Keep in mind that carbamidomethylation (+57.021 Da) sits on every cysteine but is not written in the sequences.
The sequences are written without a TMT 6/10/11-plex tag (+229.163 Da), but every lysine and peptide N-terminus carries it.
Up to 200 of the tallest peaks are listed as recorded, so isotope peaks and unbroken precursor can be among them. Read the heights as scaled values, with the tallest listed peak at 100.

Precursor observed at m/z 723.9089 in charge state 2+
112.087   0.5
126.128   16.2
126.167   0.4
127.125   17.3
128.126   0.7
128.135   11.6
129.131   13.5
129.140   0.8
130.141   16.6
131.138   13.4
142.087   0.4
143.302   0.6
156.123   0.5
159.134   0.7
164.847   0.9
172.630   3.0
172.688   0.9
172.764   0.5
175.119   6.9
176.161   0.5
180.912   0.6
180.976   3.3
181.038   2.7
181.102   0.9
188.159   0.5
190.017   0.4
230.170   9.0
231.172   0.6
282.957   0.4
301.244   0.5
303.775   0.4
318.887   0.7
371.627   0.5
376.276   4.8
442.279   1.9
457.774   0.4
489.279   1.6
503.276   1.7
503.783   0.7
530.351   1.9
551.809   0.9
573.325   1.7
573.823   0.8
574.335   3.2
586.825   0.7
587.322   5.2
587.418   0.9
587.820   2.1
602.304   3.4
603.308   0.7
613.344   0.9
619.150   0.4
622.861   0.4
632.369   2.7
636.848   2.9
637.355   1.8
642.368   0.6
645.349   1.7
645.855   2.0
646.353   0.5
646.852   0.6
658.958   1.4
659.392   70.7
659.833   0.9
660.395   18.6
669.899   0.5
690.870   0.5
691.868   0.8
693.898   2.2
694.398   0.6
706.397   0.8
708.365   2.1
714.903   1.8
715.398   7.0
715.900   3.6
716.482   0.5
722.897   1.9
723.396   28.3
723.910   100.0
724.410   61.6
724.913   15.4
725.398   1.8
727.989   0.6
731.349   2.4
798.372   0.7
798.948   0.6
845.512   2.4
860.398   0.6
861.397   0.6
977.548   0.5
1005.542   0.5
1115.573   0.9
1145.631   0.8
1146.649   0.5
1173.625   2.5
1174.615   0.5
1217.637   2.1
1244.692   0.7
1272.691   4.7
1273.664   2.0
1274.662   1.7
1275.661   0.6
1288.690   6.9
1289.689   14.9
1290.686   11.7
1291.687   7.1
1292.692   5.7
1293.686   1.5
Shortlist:
1) KEECPAVR	99%
Mods: only the fixed ones | Molecular formula: C56[13C]8H109N15[15N]2O18S | Monoisotopic mass: 1445.8066 Da | Precursor error: -2.3 ppm | Stretches of unproven order: none
Explained peaks: 723.910 p 2+, 724.410 p 2+ isotope, 127.125 reporter ion, 130.141 reporter ion, 126.128 reporter ion, 724.913 p 2+ 2nd isotope, 129.131 reporter ion, 131.138 reporter ion, 128.135 reporter ion, 230.170 intact tag, 715.398 p-NH3 2+, 175.119 y1, 587.322 b6 2+, 1272.691 b7, 715.900 p-NH3 2+ isotope, 602.304 y5, 636.848 b7 2+, 1173.625 b6, 845.512 b3, 731.349 y6, 587.820 b6 2+ isotope, 442.279 y4, 714.903 p-H2O 2+, 637.355 b7 2+ isotope, 503.276 b4 2+, 551.809 b5 2+, 587.418 b1, 1145.631 a6, 129.140 reporter ion, 128.126 reporter ion, 503.783 b4 2+ isotope, 603.308 y5 isotope, 861.397 y7 isotope, 860.398 y7, 231.172 intact tag isotope, 977.548 a4, 716.482 b2, 1005.542 b4, 112.087 imm. R-NH3

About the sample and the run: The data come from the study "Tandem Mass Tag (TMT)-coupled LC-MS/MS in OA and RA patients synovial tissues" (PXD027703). The specimen is from Homo sapiens. Sample details: run type: fraction series; material: synovial tissue; mixed groups: rheumatoid arthritis pools and osteoarthritis pools; extract: high pH reversed-phase peptide fraction. Enzyme: trypsin. Acquired on Q Exactive with HCD.